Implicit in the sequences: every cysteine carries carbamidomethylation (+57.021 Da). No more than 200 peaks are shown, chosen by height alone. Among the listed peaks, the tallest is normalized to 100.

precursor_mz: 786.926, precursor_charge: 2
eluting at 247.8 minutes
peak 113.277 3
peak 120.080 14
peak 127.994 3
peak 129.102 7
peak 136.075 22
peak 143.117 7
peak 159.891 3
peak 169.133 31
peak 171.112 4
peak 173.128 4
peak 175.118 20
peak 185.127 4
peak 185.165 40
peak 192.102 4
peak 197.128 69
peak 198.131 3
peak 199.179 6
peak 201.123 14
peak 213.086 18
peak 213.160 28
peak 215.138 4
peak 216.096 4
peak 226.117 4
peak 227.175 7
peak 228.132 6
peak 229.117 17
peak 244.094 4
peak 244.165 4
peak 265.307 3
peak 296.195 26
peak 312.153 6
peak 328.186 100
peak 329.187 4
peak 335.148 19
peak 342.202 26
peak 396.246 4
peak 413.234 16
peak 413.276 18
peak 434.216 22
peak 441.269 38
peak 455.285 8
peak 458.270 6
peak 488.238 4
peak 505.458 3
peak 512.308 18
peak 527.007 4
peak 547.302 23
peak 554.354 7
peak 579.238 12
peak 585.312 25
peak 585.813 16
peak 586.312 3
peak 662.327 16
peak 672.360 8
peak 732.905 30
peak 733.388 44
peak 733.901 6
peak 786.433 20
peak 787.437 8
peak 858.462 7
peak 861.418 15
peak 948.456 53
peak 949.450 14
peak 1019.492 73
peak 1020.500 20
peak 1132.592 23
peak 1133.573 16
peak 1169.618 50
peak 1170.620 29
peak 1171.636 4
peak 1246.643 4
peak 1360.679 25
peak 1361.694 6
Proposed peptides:
- IVDLLASQADIVCR (0.99)
Monoisotopic mass: 1571.8341 Da
Explained intensity: 48%
Backbone bonds with an ion: 11 of 13
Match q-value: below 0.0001
Protein match: Adenylosuccinate synthetase (TRIADDRAFT_26635, B3S0D3)
Position in protein: 37-50
Residues whose order the peaks leave open: I1-V2, Q8-A9
Interpreted peaks: 175.118 y(1); 185.127 int(LA); 185.165 a(2); 199.179 int(LL-CO); 201.123 int(DL-CO); 213.160 b(2); 216.096 int(SQ); 227.175 int(LL); 229.117 int(DL); 328.186 b(3); 329.187 b(3) isotope; 335.148 y(2); 342.202 int(DLL); 413.276 a(4); 434.216 y(3); 441.269 b(4); 547.302 y(4); 554.354 b(5); 662.327 y(5); 861.418 y(7); 948.456 y(8); 1019.492 y(9); 1020.500 y(9) isotope; 1360.679 y(12)

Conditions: This one is from Trichoplax sp. H2. Recorded for this sample: material: whole animals. Cleaved with trypsin. Note that the data were acquired on Q Exactive with HCD fragmentation.